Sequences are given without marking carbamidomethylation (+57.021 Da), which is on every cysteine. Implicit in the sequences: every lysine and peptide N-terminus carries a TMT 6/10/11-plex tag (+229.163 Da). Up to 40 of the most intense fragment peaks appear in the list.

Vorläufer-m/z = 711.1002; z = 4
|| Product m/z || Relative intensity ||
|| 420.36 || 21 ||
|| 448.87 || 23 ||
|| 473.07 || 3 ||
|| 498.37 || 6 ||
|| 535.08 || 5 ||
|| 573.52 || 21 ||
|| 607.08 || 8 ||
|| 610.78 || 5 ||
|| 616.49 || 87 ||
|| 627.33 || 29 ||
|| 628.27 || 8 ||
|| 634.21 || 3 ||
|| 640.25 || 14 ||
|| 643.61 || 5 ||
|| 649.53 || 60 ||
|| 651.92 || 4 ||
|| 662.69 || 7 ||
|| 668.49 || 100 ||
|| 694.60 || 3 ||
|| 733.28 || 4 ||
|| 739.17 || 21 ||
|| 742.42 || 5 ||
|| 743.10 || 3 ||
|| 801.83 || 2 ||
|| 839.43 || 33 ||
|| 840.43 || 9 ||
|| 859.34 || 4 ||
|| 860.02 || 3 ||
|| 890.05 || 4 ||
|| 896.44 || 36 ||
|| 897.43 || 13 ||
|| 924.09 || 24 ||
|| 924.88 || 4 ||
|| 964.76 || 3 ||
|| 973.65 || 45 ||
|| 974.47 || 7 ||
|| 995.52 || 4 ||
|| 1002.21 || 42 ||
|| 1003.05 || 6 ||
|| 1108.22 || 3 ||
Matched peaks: 627.33: y5, 742.42: y6, 839.43: y7, 420.36: y7 2+, 896.44: y8, 448.87: y8 2+, 995.52: y9, 498.37: y9 2+, 651.92: b10 2+, 801.83: b12 2+, 859.34: b13 2+, 573.52: b13 3+, 924.09: b14 2+, 973.65: b15 2+, 649.53: b15 3+, 1002.21: b16 2+, 668.49: b16 3+, 1108.22: b18 2+, 739.17: b18 3+, 616.49: b4 or b14 3+, 628.27: y5 iso1, 840.43: y7 iso1, 897.43: y8 iso1
Shortlist:
1. ASIDQGHINHNWDEVGPDPNQLR (99%)
Modified residues: only the fixed ones
Elemental formula: C119[13C]4H186N37[15N]O40
Calculated mass: 2840.3793 Da
Error: -2.7 ppm
Matched intensity: 87%
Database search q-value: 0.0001
Neutral mass: 2840.372 Da
Order not fixed by the main ion series: A1-H10, N11-W12, P19-R23

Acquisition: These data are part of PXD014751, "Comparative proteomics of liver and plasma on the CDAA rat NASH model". Derived from Rattus norvegicus. Sample conditions: strain: Han Wistar (RjHan:WI); time: 12 weeks on diet; diet: CDAA and CSAA animals mixed in one TMT plex. Digestion protease: trypsin. Note that the data were acquired on Orbitrap Fusion Lumos with CID fragmentation. MS2 resolution: low (0.5 m/z tolerance).